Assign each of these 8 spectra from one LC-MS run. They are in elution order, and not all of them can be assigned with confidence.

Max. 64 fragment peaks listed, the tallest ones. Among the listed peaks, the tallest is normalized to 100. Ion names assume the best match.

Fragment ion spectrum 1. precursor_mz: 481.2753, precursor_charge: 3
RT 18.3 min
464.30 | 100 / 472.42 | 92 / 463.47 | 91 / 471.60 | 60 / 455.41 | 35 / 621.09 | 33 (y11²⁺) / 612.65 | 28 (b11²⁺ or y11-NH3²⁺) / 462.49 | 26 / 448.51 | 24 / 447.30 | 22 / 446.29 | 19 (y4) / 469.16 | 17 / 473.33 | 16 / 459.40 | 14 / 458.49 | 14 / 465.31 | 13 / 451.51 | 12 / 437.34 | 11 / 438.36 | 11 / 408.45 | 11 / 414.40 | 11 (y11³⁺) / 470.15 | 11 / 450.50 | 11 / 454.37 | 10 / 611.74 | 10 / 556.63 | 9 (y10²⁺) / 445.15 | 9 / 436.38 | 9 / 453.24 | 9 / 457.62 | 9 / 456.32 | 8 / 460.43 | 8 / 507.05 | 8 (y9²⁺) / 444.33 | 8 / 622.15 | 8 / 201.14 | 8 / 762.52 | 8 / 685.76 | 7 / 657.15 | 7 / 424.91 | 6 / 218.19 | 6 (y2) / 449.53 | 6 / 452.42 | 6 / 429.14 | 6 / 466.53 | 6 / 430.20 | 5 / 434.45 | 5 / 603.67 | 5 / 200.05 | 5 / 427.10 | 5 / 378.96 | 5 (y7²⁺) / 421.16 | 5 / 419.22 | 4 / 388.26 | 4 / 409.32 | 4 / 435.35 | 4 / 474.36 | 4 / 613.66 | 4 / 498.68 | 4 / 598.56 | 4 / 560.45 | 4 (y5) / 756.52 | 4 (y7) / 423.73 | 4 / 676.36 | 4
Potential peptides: {"AEEVKKPVNVEAK as its M+1 isotope": "50%", "none of these": "50%"}
Neutral mass: 1440.804 Da (M+1 peak)

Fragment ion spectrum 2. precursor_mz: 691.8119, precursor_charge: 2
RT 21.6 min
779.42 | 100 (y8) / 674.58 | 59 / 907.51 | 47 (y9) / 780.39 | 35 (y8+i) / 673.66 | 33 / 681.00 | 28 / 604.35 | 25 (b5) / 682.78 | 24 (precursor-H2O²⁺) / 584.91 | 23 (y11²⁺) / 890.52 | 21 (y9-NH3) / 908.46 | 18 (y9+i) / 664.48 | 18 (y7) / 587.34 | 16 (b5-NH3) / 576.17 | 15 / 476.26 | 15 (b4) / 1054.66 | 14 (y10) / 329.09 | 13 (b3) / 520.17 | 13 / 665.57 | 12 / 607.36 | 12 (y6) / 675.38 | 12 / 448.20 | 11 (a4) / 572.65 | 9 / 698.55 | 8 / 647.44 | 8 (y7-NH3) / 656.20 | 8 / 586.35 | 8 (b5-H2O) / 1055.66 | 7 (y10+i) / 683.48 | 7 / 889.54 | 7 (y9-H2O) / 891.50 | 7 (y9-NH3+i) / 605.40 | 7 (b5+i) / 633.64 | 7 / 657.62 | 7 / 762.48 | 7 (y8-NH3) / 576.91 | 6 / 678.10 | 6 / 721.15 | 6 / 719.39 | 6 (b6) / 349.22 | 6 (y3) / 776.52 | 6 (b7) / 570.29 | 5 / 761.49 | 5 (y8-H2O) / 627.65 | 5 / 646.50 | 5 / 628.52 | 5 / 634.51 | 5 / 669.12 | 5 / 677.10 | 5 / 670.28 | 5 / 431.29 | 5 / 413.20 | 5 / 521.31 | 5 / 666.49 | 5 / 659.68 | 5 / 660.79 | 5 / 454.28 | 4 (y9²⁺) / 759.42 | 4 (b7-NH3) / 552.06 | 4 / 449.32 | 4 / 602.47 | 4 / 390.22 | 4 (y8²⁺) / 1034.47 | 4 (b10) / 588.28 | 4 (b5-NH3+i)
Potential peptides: {"VDNFQN(deam)GSGNTTK": "98%"}
Modifications: deamidation on N6; Error: -1.3 ppm; Explained intensity: 60%; Cleavages seen: 7 of 12; Neutral mass: 1381.609 Da; Order not shown by the fragments: V1-D2, S8-N10, T11-K13

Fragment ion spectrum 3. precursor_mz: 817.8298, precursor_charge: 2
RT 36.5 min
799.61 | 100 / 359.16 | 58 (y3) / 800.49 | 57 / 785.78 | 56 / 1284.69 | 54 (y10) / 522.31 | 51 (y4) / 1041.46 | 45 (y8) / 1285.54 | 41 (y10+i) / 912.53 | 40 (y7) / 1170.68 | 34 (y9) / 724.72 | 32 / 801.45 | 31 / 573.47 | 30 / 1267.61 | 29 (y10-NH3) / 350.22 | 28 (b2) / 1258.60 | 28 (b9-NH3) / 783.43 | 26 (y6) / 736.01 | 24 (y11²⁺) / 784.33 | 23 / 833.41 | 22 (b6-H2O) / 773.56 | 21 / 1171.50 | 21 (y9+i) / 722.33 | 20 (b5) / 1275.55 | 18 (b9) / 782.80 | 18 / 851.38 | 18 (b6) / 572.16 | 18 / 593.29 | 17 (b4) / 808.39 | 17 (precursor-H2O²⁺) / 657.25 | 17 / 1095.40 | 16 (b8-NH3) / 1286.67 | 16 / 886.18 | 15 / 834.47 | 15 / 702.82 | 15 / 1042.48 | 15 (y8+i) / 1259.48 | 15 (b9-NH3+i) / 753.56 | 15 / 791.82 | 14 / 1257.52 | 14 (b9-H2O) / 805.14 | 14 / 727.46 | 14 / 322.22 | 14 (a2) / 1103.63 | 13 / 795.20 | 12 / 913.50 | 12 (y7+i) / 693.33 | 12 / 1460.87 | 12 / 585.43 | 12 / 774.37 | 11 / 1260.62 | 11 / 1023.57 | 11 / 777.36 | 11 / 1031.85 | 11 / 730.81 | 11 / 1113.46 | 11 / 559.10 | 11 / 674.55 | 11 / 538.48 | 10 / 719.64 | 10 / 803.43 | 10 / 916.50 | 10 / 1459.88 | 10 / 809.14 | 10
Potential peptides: {"YWNEEENM(ox)YPSR as its M+1 isotope": "90%"}
Modifications: oxidation on M8; Explained intensity: 48%; Cleavages seen: 8 of 11; Neutral mass: 1633.645 Da (M+1 peak); Order not shown by the fragments: N7-M8, P10-R12

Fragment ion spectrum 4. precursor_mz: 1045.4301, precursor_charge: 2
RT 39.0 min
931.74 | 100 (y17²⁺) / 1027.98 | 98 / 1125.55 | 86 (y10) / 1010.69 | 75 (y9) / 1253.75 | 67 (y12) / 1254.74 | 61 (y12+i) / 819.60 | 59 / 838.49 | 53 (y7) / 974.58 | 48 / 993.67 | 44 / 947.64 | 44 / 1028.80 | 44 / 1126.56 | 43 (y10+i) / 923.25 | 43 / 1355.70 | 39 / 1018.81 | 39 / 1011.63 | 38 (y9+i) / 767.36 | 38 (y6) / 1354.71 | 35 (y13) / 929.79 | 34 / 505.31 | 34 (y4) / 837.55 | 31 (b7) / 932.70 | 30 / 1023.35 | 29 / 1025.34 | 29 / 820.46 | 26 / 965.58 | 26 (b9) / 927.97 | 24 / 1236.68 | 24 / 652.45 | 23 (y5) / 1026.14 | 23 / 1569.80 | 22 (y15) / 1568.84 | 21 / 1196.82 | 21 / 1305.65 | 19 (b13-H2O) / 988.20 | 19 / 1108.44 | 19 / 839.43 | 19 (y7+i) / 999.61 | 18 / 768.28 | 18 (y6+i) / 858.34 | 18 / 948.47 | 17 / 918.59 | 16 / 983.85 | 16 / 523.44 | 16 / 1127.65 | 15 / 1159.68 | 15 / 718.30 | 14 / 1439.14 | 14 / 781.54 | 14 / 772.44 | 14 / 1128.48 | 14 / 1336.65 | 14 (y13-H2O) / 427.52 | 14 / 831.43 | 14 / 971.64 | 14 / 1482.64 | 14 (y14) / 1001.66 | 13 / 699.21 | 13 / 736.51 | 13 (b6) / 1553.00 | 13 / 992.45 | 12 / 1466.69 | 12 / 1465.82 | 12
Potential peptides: {"EVYESQTGAN(deam)GDADFDEKN": "95%"}
Modifications: deamidation on N10; Error: +2.9 ppm; Explained intensity: 43%; Cleavages seen: 11 of 18; Neutral mass: 2088.846 Da; Order not shown by the fragments: E1-V2, Y3-E4, G8-A9, G11-D12, D16-N19

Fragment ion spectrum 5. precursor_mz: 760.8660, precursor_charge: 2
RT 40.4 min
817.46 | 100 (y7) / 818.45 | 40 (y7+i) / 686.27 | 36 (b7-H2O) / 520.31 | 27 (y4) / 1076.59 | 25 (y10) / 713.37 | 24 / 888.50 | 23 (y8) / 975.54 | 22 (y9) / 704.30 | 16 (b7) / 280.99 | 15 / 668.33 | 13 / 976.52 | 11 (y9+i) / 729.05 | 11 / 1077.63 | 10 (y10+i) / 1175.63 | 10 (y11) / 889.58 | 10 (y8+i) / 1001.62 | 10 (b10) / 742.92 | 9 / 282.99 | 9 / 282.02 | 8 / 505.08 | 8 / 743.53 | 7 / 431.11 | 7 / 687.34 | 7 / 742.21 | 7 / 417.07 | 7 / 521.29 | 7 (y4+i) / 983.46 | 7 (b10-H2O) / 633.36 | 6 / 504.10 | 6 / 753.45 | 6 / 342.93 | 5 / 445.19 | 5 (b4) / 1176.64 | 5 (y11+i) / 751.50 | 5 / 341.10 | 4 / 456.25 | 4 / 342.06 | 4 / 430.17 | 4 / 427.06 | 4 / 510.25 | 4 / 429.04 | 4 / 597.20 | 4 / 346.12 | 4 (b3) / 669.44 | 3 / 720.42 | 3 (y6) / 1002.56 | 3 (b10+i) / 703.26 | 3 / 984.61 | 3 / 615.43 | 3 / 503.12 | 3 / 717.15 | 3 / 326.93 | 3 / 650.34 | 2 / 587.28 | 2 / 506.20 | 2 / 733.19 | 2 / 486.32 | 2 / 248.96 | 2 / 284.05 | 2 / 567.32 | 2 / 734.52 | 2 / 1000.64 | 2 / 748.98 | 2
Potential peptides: {"TN(deam)EVTSAPSLPM(ox)TR": "95%"}
Modifications: deamidation on N2 and oxidation on M12; Error: -0.9 ppm; Explained intensity: 61%; Cleavages seen: 7 of 13; Neutral mass: 1519.717 Da; Order not shown by the fragments: T1-E3, S9-L10, P11-R14

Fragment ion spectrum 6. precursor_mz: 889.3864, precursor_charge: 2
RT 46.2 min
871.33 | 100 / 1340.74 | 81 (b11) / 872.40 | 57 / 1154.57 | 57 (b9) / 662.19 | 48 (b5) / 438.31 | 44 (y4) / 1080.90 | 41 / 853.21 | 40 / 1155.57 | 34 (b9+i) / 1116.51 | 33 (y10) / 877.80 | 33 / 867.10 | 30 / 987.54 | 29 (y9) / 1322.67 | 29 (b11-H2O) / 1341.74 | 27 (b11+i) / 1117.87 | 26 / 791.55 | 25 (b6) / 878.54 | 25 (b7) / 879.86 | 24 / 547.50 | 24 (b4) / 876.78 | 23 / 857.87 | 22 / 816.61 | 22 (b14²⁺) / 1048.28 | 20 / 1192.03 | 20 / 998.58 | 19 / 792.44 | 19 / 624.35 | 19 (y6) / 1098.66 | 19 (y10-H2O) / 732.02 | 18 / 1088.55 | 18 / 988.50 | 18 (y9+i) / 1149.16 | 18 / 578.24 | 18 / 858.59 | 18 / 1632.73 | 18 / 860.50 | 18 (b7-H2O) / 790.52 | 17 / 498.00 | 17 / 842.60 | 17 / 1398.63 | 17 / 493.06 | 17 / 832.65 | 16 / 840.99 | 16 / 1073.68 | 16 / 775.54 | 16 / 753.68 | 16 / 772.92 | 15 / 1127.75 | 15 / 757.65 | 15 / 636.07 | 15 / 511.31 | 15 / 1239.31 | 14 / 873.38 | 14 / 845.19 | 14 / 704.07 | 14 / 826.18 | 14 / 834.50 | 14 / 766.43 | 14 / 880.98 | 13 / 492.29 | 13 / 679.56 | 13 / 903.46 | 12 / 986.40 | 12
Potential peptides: {"RNFEDESFEAN(deam)GFSK": "99%"}
Modifications: deamidation on N11; Error: -0.5 ppm; Explained intensity: 36%; Cleavages seen: 7 of 14; Neutral mass: 1776.758 Da; Order not shown by the fragments: R1-E4, F8-E9, A10-N11, G12-S14

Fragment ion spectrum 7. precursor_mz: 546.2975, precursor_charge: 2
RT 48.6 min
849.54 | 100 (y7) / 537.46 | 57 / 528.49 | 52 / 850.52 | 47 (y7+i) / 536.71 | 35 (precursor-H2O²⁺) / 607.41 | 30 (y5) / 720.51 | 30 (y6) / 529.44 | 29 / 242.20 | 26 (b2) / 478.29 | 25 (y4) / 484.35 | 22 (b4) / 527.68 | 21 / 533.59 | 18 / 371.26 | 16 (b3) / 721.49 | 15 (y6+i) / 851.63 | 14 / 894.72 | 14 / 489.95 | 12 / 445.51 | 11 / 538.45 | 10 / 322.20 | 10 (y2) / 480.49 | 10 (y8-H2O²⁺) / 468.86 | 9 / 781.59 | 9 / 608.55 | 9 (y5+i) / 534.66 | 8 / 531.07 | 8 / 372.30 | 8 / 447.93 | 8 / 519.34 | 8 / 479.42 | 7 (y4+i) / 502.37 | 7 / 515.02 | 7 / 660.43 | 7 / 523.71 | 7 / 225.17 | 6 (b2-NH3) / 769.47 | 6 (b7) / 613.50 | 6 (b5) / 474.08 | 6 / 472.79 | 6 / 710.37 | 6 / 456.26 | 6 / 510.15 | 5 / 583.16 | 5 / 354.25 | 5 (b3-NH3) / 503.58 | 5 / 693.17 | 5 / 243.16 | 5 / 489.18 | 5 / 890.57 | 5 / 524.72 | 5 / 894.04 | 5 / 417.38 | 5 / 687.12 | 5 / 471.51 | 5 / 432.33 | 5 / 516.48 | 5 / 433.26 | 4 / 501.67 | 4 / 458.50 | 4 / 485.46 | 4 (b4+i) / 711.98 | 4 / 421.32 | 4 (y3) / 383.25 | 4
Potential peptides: {"LQEIEGVFR as its M+1 isotope": "99%"}
Modifications: none; Explained intensity: 48%; Cleavages seen: 6 of 8; Neutral mass: 1090.580 Da (M+1 peak); Order not shown by the fragments: L1-Q2, F8-R9

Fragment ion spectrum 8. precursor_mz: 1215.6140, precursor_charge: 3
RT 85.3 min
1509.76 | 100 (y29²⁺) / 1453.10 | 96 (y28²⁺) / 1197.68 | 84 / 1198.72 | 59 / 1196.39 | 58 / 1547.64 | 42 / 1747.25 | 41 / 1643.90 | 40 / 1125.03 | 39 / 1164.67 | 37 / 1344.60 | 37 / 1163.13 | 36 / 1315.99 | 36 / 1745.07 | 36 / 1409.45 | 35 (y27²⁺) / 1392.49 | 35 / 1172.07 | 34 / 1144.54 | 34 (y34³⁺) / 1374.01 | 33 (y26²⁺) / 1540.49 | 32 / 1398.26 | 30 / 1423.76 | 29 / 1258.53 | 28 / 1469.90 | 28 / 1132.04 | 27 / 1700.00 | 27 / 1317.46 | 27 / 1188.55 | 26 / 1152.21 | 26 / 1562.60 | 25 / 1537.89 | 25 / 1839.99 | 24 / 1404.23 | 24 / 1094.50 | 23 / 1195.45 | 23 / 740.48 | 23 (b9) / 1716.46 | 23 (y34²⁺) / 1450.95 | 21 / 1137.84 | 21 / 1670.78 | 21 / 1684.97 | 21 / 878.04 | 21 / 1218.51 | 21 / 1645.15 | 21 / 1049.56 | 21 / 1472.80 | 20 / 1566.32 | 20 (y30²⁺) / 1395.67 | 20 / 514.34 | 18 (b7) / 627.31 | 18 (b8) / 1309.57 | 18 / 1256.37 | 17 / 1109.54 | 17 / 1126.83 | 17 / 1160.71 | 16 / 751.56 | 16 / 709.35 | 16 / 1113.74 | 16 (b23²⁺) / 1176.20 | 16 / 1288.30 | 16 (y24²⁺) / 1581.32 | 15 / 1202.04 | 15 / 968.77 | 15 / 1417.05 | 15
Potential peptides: {"AAAGSGVIISADGYIVTN(deam)NHVVDGADELTVSLNEGSK": "30%", "AAAGSGVIISADGYIVTNN(deam)HVVDGADELTVSLNEGSK": "30%", "AAAGSGVIISADGYIVTNNHVVDGADELTVSLNEGSK as its M+1 isotope": "15%", "AAAGSGVIISADGYIVTNNHVVDGADELTVSLN(deam)EGSK": "10%"}
Deamidation and a 13C precursor both add about 1 Da.
Neutral mass: 3643.820 Da

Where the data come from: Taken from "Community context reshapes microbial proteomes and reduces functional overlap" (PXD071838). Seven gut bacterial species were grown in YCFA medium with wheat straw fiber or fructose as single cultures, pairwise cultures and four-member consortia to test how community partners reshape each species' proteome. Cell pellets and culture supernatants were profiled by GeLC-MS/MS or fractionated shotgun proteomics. The digesting enzyme was trypsin. Fragmented using CID. MS2 resolution: low (0.5 m/z tolerance).